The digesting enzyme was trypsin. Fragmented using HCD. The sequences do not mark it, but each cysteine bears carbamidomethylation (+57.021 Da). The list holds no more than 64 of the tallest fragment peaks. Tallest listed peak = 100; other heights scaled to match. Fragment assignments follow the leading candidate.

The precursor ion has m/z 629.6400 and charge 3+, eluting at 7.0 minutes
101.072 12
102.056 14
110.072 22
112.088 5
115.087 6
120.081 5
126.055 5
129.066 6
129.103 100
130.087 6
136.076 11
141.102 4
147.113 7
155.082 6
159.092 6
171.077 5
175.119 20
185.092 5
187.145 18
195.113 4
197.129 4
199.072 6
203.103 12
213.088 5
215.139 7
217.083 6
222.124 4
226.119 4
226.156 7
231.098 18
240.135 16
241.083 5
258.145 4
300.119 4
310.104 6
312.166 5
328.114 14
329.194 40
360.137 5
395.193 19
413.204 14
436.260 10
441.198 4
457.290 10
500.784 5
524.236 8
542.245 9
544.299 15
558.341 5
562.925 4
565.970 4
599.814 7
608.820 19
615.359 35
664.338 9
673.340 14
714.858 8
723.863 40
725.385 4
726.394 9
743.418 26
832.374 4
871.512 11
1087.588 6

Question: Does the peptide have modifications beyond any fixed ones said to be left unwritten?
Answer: Yes. Present: cyclisation to pyroglutamate on the N-terminus.

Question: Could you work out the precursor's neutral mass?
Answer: Mass (neutral) 1885.898 Da, computed as (m/z − 1.00728) × 3.

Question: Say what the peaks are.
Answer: 175.119 [y1], 329.194 [y3], 457.290 [y4], 558.341 [y5], 615.359 [y6], 743.418 [y7], 871.512 [y8], 436.260 [y8^2], 500.784 [y9^2], 1087.588 [y10], 544.299 [y10^2], 608.820 [y11^2], 673.340 [y12^2], 723.863 [y13^2], 328.114 [b3], 441.198 [b4], 542.245 [b5], 312.166 [y3-NH3], 726.394 [y7-NH3], 599.814 [y11-H2O^2], 664.338 [y12-H2O^2], 714.858 [y13-H2O^2], 310.104 [b3-H2O], 524.236 [b5-H2O], 199.072 [a2], 300.119 [a3], 413.204 [a4], 155.082 [internal-PG], 187.145 [internal-TI-CO], 197.129 [internal-TI-H2O], 203.103 [internal-TE-CO], 213.088 [internal-TE-H2O], 215.139 [internal-TI], 217.083 [internal-DT], 226.156 [internal-KP], 231.098 [internal-TE], 240.135 [internal-EK-H2O], 258.145 [internal-EK], 101.072 [imm(Q)], 102.056 [imm(E)], 112.088 [imm(R-NH3)]

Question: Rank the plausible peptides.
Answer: (pyro)-QDTITEESEKQGTKPGR
Assignment confidence: 99%